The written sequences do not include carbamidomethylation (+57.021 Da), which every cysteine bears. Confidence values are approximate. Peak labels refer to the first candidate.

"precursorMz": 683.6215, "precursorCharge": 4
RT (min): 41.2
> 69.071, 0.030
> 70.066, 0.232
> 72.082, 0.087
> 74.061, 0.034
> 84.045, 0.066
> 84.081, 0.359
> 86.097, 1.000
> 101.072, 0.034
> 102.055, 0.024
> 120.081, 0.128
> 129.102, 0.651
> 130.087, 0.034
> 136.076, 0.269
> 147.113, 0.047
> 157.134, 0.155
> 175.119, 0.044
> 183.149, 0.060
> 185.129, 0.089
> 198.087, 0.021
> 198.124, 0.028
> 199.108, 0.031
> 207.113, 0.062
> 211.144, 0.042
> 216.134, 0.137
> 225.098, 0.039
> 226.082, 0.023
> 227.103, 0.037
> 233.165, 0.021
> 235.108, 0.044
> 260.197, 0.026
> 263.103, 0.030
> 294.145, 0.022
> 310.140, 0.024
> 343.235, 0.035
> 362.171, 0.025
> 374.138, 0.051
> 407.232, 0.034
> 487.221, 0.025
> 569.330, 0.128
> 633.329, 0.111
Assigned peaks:
| m/z | ion |
|---|---|
| 70.066 | Imm-P |
| 72.082 | Imm-V |
| 74.061 | y1^2 |
| 84.045 | Imm-E-H2O |
| 84.081 | Imm-K-NH3 |
| 86.097 | Imm-L/I |
| 102.055 | Imm-E |
| 120.081 | Imm-F |
| 129.102 | y1-H2O |
| 130.087 | y1-NH3 |
| 136.076 | Imm-Y |
| 147.113 | y1 |
| 157.134 | a2 |
| 183.149 | int. LP-CO |
| 185.129 | b2 |
| 198.124 | int. SK-H2O |
| 199.108 | int. PE-CO |
| 207.113 | int. AY-CO |
| 211.144 | int. LP |
| 216.134 | int. SK |
| 227.103 | int. PE |
| 235.108 | int. AY |
| 260.197 | y2 |
| 263.103 | int. DF |
| 343.235 | y3-CH4SO |
| 362.171 | int. VDF |
| 374.138 | int. PEM(ox) |
| 407.232 | y3 |
| 487.221 | int. LPEM(ox) |
| 569.330 | y5-CH4SO |
| 633.329 | y5 |
Sequences that fit:
- IAYSKDFETLKVDFLSKLPEM(ox)LK, 60%
Measured neutral mass: 2730.457 Da

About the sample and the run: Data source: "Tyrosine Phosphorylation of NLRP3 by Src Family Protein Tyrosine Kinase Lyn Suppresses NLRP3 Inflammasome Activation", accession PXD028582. Organism(s): Mus musculus. Proteins were subjected to digestion with trypsin. Note that the instrument was Q Exactive HF.